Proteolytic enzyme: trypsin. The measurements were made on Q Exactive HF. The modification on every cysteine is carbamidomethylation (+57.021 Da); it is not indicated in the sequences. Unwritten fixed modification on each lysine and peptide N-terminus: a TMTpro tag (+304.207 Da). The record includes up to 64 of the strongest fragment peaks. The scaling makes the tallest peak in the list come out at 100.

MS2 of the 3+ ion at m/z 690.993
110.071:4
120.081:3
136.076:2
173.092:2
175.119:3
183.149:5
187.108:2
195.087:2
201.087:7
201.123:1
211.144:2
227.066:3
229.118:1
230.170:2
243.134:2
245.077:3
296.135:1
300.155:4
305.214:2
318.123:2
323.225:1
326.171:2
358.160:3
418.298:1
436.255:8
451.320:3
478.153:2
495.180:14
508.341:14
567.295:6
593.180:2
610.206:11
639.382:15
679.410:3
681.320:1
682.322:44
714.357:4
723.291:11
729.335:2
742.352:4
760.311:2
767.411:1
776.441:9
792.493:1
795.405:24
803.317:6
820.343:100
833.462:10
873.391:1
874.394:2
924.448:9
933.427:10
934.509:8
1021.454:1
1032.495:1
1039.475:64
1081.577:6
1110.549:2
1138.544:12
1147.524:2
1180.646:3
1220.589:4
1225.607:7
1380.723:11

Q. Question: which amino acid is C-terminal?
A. Residue: arginine (R).

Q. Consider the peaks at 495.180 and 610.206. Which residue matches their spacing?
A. Gap 115.026: aspartate (D), residue mass 115.027.

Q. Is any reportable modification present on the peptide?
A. No modifications to list.

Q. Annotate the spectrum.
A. 175.12 y1 | 495.18 y3 | 610.21 y4 | 723.29 y5 | 820.34 y6 | 933.43 y7 | 1032.50 y8 | 1147.52 y9 | 436.26 b1 | 567.30 b2 | 682.32 b3 | 795.41 b4 | 924.45 b5 | 1039.48 b6 | 1138.54 b7 | 318.12 y2-NH3 | 478.15 y3-NH3 | 593.18 y4-NH3 | 803.32 y6-NH3 | 767.41 a4 | 1110.55 a7 | 183.15 internal IP-CO | 201.12 internal DL-CO | 211.14 internal IP | 227.07 internal ED-H2O | 229.12 internal DL | 243.13 internal LE | 245.08 internal ED | 326.17 internal PLD | 358.16 internal DLE | 305.21 whole tag

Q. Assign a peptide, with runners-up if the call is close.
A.
* MMDLEDVIPLDCCR [very strong]

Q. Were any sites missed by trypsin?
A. There are none.

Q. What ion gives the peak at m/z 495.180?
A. m/z: 495.180 | Ion: y3 | Description: the last 3 residues (CCR), charge 1+